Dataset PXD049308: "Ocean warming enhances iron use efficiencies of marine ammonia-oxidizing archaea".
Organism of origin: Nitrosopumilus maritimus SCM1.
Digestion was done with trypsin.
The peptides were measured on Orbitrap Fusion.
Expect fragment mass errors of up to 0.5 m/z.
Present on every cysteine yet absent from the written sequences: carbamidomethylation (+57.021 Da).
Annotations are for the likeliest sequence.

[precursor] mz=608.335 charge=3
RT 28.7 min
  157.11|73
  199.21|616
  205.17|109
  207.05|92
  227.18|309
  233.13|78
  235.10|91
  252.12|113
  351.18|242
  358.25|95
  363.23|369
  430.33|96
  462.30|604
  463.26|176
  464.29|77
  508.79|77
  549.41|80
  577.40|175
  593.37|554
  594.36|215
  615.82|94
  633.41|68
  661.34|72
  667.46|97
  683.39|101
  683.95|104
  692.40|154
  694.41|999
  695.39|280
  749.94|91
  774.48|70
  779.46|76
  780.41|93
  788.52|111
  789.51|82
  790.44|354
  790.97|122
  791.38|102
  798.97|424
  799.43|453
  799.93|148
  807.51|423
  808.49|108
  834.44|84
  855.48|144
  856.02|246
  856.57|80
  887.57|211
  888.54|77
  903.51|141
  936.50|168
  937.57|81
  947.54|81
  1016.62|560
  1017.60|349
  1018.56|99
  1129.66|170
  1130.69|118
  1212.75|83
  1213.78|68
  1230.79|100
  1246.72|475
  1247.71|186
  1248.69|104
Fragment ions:
157.11 y1-H2O
199.21 a2
227.18 b2
363.23 y3
462.30 y4
463.26 y4 isotope
508.79 b9++
549.41 a5
577.40 b5
593.37 y5
594.36 y5 isotope
615.82 b11++
683.39 y12-H2O++
692.40 y12++
694.41 y6
695.39 y6 isotope
788.52 b7
798.97 y14++
807.51 y7
808.49 y7 isotope
855.48 y15++
887.57 b8
888.54 b8 isotope
936.50 y8
937.57 y8 isotope
1016.62 b9
1017.60 b9 isotope
1129.66 b10
1130.69 b10 isotope
1212.75 b11-H2O
1213.78 b11-H2O isotope
1230.79 b11
1246.72 y11
1247.71 y11 isotope
Best hit: LLVNHPNVEITMVTSR
Reliability: 99%
Modified residues: none; Calculated monoisotopic mass: 1821.9771 Da; Bonds covered: 11 of 15; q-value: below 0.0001